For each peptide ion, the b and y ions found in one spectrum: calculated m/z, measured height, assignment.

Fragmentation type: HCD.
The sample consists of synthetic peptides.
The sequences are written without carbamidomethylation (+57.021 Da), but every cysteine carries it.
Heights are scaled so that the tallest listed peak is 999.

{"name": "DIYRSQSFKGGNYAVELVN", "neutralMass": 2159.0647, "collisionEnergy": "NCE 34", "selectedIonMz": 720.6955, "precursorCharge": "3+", "moz": [133.061,229.118,232.129,908.437,997.474,763.373,794.381,677.331,758.863,843.915,850.405,548.283,1014.513,1125.569,635.315,964.979,966.484,620.309,807.425,474.256], "abundance": [999,300,290,290,270,240,240,210,190,170,160,140,70,70,60,60,50,30,30,20], "annotation": ["y1","b2","y2","b16++","b8","b6","b14++","b12++","b13++","b15++","b7","b4","b18++","b9","b5","b17++","y17++","b11++","y7","y4"]}

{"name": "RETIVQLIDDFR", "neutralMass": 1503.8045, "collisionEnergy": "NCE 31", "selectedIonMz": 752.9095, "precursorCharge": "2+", "moz": [322.187,1183.632,437.214,1068.605,175.119], "abundance": [999,551,138,138,69], "annotation": ["y2","b10","y3","b9","y1"]}

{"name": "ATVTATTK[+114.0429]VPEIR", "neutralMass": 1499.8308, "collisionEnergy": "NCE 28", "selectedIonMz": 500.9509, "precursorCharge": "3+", "moz": [514.298,615.346,613.367,257.653,173.092,664.880,288.203,529.304,478.780,564.822,175.119,855.505,888.479,956.552,373.208,428.256,417.246,444.743,1057.600,715.404,209.126], "abundance": [999,210,200,180,160,150,120,120,90,90,80,80,70,70,50,50,40,40,40,30,20], "annotation": ["y4","y10++","y5","y4++","b2","y11++","y2","y8++","y7++","y9++","y1","y6","b8","y7","b4","y6++","y3","b8++","y8","y12++","y3++"]}

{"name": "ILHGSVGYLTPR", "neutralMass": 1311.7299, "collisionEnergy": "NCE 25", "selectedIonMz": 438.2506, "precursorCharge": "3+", "moz": [373.219,486.303,664.378,272.172,827.441,175.119,649.367,706.388,243.655,508.288,607.356,325.187,364.234,227.175,187.113,421.256,136.589,521.290,543.788], "abundance": [999,929,599,490,350,130,130,130,90,70,70,60,60,50,30,30,20,20,20], "annotation": ["y3","y4","b7","y2","b8","y1","y5","y6","y4++","b5","b6","y5++","b3","b2","y3++","b4","y2++","b10++","y10++"]}

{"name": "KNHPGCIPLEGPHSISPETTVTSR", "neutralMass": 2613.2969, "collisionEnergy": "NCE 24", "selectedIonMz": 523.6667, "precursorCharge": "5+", "moz": [363.199,462.267,575.623,563.315,404.200,862.930,664.362,650.988,380.204,975.978,807.393,262.151,347.658,607.974,231.637,282.161,332.685,573.790,175.119,602.301,684.670,694.309,819.414,452.727,508.917,546.612,182.103,267.643,445.733,650.827,713.356,719.356,762.872,977.490,490.251,855.936,1026.502,1146.572], "abundance": [999,717,615,461,371,359,243,192,166,166,128,102,90,90,77,77,77,77,51,51,51,51,51,38,38,38,26,26,26,26,26,26,26,26,13,13,13,13], "annotation": ["y3","y4","b16+++","y5","b7++","b16++","y6","b18+++","b3","b18++","b7","y2","b6++","b17+++","y4++","y5++","y6++","b10++","y1","b11++","b19+++","b6","b15++","b8++","b14+++","b15+++","y3++","b5++","y8++","b12++","y20+++","b13++","b14++","y9","y14+++","y16++","b19++","b10"]}

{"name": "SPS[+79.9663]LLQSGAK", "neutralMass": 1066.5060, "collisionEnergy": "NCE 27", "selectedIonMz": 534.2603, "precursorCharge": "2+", "moz": [490.744,603.346,185.092,490.262,716.430,362.203,883.428,147.113,275.171,352.090,218.150,465.174,578.259,302.177], "abundance": [999,669,500,380,310,290,270,250,120,70,60,60,60,40], "annotation": ["y9++","y6","b2","y5","y7","y4","y8","y1","y3","b3","y2","b4","b5","y6++"]}

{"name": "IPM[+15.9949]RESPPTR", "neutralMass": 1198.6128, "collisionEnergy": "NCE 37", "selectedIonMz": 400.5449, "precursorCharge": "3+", "moz": [175.119,373.219,470.272,557.304,421.728,686.347,543.772,495.245,235.640,276.167], "abundance": [999,869,825,478,391,391,304,261,174,87], "annotation": ["y1","y3","y4","y5","y7++","y6","y9++","y8++","y4++","y2"]}

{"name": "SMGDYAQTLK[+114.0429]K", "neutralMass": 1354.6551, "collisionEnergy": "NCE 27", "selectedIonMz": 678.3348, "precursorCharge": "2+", "moz": [1137.590,802.478,965.541,603.382,731.441,569.299,219.080,389.251,391.128,147.113,1080.568,502.335,634.819,276.101,554.192,1209.557,540.788,625.229,483.274,753.287,854.335,967.419], "abundance": [999,689,420,380,370,320,310,300,260,200,200,160,110,100,100,90,70,70,60,50,20,20], "annotation": ["y9","y6","y7","y4","y5","y9++","b2","y2","b4","y1","y8","y3","y10++","b3","b5","b10","y8++","b6","y7++","b7","b8","b9"]}

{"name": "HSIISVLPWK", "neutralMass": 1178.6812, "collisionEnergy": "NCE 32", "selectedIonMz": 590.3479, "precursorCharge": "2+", "moz": [430.245,225.098,750.451,1042.630,333.192,543.329,637.367,338.182,955.598,147.113,842.513,729.429,451.266,538.298,642.397,375.729,319.187,424.255,1033.583], "abundance": [999,450,280,220,210,210,180,170,160,150,140,120,110,70,40,30,20,20,20], "annotation": ["y3","b2","b7","y9","y2","y4","b6","b3","y8","y1","y7","y6","b4","b5","y5","b7++","b6++","b8++","b9"]}

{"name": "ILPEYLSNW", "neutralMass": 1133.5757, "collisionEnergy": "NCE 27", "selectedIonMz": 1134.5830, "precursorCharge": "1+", "moz": [908.415,616.334,729.418,682.320,816.450,519.256,930.493,319.140,453.271,1021.499,406.172,205.097], "abundance": [999,420,280,120,80,60,60,50,50,50,40,20], "annotation": ["y7","b5","b6","y5","b7","y4","b8","y2","b4","y8","y3","y1"]}

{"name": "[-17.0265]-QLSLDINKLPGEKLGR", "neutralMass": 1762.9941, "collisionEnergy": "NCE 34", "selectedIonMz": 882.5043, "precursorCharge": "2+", "moz": [756.436,540.266,869.520,1111.658,997.615,425.239,473.319,312.155,1008.572,232.140,612.875,659.383,1224.742,1339.769,175.119,345.224,653.350,556.333,670.388,499.311,602.362,726.930,770.446], "abundance": [999,330,270,190,120,110,100,90,90,50,50,50,50,50,40,40,40,30,20,10,10,10,10], "annotation": ["y7","b5","y8","y10","y9","b4","y4","b3","b9","y2","y11++","y6","y11","y12","y1","y3","b6","y10++","y12++","y9++","y5","y13++","y14++"]}

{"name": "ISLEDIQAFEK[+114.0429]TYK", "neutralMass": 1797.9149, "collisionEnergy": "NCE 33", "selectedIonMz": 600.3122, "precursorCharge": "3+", "moz": [1000.510,929.473,201.123,782.404,1128.568,653.362,558.277,411.224,1356.679,147.113,443.250,310.176,1241.652,671.361,743.365,465.240,799.420,799.907,621.330,1485.722,564.788,678.843,870.457,500.759,314.207,327.184], "abundance": [999,779,719,519,509,460,430,240,170,160,140,130,110,100,100,80,60,60,50,50,40,40,40,30,20,20], "annotation": ["y7","y6","b2","y5","y8","y4","b5","y3","y10","y1","b4","y2","y9","b6","y11++","y6++","b7","y12++","y9++","y11","y8++","y10++","b8","y7++","b3","y4++"]}

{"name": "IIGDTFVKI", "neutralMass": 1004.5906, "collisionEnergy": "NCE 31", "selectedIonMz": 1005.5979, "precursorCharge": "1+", "moz": [260.197,647.340,779.430,607.381,892.514,746.408,500.271,359.265,399.224,506.334,227.175], "abundance": [999,779,579,500,440,400,320,310,310,260,220], "annotation": ["y2","b6","y7","y5","y8","b7","b5","y3","b4","y4","b2"]}